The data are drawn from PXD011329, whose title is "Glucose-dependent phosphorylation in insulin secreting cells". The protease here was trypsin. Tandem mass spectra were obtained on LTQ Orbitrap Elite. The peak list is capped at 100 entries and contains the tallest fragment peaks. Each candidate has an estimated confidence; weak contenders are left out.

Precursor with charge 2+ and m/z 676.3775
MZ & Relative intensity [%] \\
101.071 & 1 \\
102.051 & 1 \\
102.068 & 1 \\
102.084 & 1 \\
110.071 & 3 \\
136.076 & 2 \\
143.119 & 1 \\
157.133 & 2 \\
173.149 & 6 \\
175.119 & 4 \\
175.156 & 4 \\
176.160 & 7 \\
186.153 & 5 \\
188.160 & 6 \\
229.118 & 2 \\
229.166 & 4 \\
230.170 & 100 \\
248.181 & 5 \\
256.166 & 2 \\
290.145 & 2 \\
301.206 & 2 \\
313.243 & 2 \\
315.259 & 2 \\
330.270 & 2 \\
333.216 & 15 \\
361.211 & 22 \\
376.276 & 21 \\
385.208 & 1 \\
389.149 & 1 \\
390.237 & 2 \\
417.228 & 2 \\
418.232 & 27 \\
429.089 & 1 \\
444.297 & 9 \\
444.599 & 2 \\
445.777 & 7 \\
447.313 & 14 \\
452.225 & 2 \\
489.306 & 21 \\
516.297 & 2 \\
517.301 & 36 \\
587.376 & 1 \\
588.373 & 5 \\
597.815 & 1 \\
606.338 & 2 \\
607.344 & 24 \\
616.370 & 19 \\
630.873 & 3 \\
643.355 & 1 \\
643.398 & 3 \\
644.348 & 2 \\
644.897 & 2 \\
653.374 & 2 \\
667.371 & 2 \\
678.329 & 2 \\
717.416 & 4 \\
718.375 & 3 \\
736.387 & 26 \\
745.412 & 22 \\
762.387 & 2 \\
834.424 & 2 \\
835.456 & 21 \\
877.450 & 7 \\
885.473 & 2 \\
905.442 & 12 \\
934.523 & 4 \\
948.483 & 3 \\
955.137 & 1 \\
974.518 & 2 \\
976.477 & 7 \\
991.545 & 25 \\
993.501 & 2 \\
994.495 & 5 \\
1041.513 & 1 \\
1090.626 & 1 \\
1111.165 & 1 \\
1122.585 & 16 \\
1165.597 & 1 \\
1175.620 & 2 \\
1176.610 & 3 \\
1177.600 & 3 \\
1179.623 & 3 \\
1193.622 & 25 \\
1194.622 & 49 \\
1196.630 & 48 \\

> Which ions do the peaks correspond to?
376.276 (y1 +K(+229.16)), 447.313 (y2 +A), 607.344 (y3 +C(+57.02)), 736.387 (y4 +E), 835.456 (y5 +V), 934.523 (y6 +V), 991.545 (y7 +G), 361.211 (b1 +(+229.16)-M), 418.232 (b2 +G), 517.301 (b3 +V), 616.370 (b4 +V), 745.412 (b5 +E), 905.442 (b6 +C(+57.02)), 976.477 (b7 +A), 718.375 (y4-H2O), 974.518 (y7-NH3), 333.216 (a1), 390.237 (a2), 489.306 (a3), 588.373 (a4), 717.416 (a5), 877.450 (a6), 948.483 (a7), 667.371 (p-H2O²⁺), 229.118 (int. VE), 256.166 (int. GVV), 385.208 (int. GVVE), 389.149 (int. VEC(+57.02)), 230.170 (whole tag)

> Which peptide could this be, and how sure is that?
(+229.16)-MGVVEC(+57.02)AK(+229.16) [99%]

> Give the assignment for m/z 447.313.
At m/z 447.313 the ion is y2, which denotes the last 2 residues (AK), charge 1+.